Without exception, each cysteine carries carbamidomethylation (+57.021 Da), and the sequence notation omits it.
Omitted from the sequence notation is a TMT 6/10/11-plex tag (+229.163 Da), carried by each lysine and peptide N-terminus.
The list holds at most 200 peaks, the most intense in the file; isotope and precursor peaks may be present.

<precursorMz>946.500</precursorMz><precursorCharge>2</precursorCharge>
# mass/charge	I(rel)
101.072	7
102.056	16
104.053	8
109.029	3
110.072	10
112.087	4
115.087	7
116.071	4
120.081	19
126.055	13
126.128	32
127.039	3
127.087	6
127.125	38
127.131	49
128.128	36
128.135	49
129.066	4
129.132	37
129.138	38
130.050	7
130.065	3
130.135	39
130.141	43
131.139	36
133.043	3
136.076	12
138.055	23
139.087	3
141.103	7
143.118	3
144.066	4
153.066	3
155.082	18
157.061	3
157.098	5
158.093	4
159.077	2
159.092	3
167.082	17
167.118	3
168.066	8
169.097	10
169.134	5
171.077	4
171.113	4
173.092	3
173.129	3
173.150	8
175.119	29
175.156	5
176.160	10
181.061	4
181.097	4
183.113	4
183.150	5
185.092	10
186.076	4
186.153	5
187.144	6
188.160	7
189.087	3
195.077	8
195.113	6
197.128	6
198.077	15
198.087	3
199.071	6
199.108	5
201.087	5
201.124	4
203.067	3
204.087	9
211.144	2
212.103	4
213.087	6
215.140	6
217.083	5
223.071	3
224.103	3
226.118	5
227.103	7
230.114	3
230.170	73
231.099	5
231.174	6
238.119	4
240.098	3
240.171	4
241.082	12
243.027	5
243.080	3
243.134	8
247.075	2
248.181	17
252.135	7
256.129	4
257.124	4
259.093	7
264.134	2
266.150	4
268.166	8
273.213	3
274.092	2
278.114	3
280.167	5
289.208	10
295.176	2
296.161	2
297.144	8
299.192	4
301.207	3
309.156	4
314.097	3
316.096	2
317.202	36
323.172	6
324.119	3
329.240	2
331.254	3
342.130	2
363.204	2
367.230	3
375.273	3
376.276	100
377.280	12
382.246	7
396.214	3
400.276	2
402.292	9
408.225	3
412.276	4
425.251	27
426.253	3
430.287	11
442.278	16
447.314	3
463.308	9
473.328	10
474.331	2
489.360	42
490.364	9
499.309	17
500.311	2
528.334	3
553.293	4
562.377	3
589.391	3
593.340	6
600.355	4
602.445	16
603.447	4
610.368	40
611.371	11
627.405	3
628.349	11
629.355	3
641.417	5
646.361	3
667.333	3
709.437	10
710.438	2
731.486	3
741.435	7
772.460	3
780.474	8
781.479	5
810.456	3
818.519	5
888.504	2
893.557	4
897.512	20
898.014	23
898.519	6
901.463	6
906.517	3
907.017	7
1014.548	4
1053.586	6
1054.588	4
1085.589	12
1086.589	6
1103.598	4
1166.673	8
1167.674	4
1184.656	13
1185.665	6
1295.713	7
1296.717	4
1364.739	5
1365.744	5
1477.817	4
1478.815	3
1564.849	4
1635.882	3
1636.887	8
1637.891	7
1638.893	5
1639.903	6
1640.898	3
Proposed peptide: SLS(+79.97)ELCLAVPAPGIR [0.99]
Mods: phosphorylation on S3 | Molecular formula: C77[13C]4H140N20[15N]O26PS | Explained intensity: 52% | From protein: Pleckstrin homology domain-containing family G member 5 (PLEKHG5, O94827) | Protein positions: 901-915 | Protein's organism: Homo sapiens | Stretches of unproven order: P10-A11, P12-I14
Assignments: 175.119 = y1; 442.278 = y4; 610.368 = y6; 709.437 = y7; 780.474 = y8; 893.557 = y9; 1053.586 = y10; 1166.673 = y11; 1295.713 = y12; 317.202 = b1; 430.287 = b2; 158.093 = y1-NH3; 425.251 = y4-NH3; 593.340 = y6-NH3; 1364.739 = y13-H3PO4; 1477.817 = y14-H3PO4; 412.276 = b2-H2O; 499.309 = b3-H3PO4; 628.349 = b4-H3PO4; 741.435 = b5-H3PO4; 901.463 = b6-H3PO4; 1014.548 = b7-H3PO4; 1085.589 = b8-H3PO4; 1184.656 = b9-H3PO4; 289.208 = a1; 402.292 = a2; 897.512 = precursor-H3PO4^2; 226.118 = APG internal; 266.150 = PAP internal; 268.166 = AVP internal; 323.172 = PAPG internal; 102.056 = imm E; 112.087 = imm R-NH3; 133.043 = imm C(cam); 230.170 = cleaved tag; 126.128 = reporter; 127.125 = reporter; 127.131 = reporter; 128.128 = reporter; 128.135 = reporter; 129.132 = reporter; 129.138 = reporter; 130.135 = reporter; 130.141 = reporter; 131.139 = reporter; 231.174 = cleaved tag iso1; 426.253 = y4-NH3 iso1; 500.311 = b3-H3PO4 iso1; 611.371 = y6 iso1; 629.355 = b4-H3PO4 iso1; 710.438 = y7 iso1; 781.479 = y8 iso1; 898.014 = precursor-H3PO4^2 iso1; 898.519 = precursor-H3PO4^2 iso2; 1054.588 = y10 iso1; 1086.589 = b8-H3PO4 iso1; 1167.674 = y11 iso1; 1185.665 = b9-H3PO4 iso1; 1296.717 = y12 iso1; 1365.744 = y13-H3PO4 iso1; 1478.815 = y14-H3PO4 iso1

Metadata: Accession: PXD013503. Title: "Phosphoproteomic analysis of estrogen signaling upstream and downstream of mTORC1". Material from Homo sapiens was analysed. Conditions of this sample: strain: MCF-7; material: cells; mixed conditions: estrogen; estrogen plus rapamycin. Tandem mass spectra were obtained on Q Exactive.